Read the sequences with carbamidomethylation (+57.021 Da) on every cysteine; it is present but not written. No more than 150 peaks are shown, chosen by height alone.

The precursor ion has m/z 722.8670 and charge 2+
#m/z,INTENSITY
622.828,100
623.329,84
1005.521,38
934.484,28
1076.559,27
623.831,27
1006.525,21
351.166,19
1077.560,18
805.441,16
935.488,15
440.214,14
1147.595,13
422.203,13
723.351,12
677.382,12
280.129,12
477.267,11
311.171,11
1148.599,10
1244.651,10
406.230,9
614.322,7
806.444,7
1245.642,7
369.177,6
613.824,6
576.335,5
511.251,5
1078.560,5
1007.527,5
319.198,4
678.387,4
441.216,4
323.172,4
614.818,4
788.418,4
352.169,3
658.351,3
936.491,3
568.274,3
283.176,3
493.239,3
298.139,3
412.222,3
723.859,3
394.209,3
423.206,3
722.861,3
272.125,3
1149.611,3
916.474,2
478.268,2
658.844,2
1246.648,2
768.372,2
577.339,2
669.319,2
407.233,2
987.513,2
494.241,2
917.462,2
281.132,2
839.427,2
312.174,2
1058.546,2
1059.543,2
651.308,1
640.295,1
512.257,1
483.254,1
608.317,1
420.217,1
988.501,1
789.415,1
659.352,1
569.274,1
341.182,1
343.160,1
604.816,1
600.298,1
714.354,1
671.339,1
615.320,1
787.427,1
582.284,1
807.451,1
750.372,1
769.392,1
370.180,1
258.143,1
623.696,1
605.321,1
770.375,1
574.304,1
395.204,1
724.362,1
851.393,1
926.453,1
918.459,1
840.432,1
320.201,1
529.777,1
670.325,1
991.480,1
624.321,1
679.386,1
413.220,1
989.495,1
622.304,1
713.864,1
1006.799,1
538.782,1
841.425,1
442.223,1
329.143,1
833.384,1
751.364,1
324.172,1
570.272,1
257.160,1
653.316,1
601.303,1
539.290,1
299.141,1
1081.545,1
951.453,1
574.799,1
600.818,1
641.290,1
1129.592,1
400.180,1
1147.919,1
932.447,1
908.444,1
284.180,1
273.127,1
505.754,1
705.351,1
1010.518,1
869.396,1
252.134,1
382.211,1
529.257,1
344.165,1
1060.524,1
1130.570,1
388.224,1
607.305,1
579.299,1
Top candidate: EAPAAAEQTVASTAK
Confidence: almost certain, 99%
Formula: C60H101N17O24
Monoisotopic mass: 1443.7205 Da
Protein: Valine--tRNA ligase (valS, Q1D3Z2)
Residues: 1097-1111
Precursor neutral mass: 1443.719 Da
Residues whose order the peaks leave open: T13-K15
Annotated peaks: {"319.20": "y3+ +TAK", "406.23": "y4+ +S", "477.27": "y5+ +A", "576.34": "y6+ +V", "677.38": "y7+ +T", "805.44": "y8+ +Q", "934.48": "y9+ +E", "1005.52": "y10+ +A", "1076.56": "y11+ +A", "538.78": "y11++", "1147.60": "y12+ +A", "574.30": "y12++", "1244.65": "y13+ +P", "622.83": "y13++", "658.35": "y14++ +A", "298.14": "b3+ +EAP", "369.18": "b4+ +A", "440.21": "b5+ +A", "511.25": "b6+ +A", "640.30": "b7+ +E", "869.40": "b9+ +QT", "787.43": "y8-H2O+", "788.42": "y8-NH3+", "916.47": "y9-H2O+", "917.46": "y9-NH3+", "987.51": "y10-H2O+", "988.50": "y10-NH3+", "1058.55": "y11-H2O+", "529.78": "y11-H2O++", "1129.59": "y12-H2O+", "1130.57": "y12-NH3+", "613.82": "y13-H2O++", "280.13": "b3-H2O+", "351.17": "b4-H2O+", "422.20": "b5-H2O+", "493.24": "b6-H2O+", "851.39": "b9-H2O+", "341.18": "a4+", "412.22": "a5+", "483.25": "a6+", "713.86": "prec-H2O++", "714.35": "prec-NH3++", "258.14": "internal-VAS", "272.13": "internal-AAE", "311.17": "internal-APAA", "329.14": "internal-AEQ", "343.16": "internal-AAAE", "400.18": "internal-AAEQ", "568.27": "internal-PAAAEQ", "273.13": "internal-AAE 13C", "281.13": "b3-H2O+ 13C", "299.14": "b3+ 13C", "312.17": "internal-APAA 13C", "320.20": "y3+ 13C", "344.17": "internal-AAAE 13C", "352.17": "b4-H2O+ 13C", "370.18": "b4+ 13C", "407.23": "y4+ 13C", "423.21": "b5-H2O+ 13C", "441.22": "b5+ 13C", "442.22": "b5+ 13C2", "478.27": "y5+ 13C", "494.24": "b6-H2O+ 13C", "512.26": "b6+ 13C", "569.27": "internal-PAAAEQ 13C", "577.34": "y6+ 13C", "614.32": "y13-H2O++ 13C", "614.82": "y13-H2O++ 13C2", "615.32": "y13-H2O++ 13C3", "623.33": "y13++ 13C", "623.83": "y13++ 13C2", "678.39": "y7+ 13C", "679.39": "y7+ 13C2", "789.42": "y8-NH3+ 13C", "806.44": "y8+ 13C", "807.45": "y8+ 13C2", "918.46": "y9-NH3+ 13C", "935.49": "y9+ 13C", "936.49": "y9+ 13C2", "989.50": "y10-NH3+ 13C", "1006.53": "y10+ 13C", "1007.53": "y10+ 13C2", "1059.54": "y11-H2O+ 13C", "1077.56": "y11+ 13C", "1078.56": "y11+ 13C2", "1148.60": "y12+ 13C", "1149.61": "y12+ 13C2"}

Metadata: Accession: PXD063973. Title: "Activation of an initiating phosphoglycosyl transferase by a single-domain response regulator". Organism: Myxococcus xanthus DK 1622. Sample details: strain: DK1622 background; material: cells. Enzyme: trypsin. Instrument and fragmentation method: Orbitrap Exploris 480, HCD.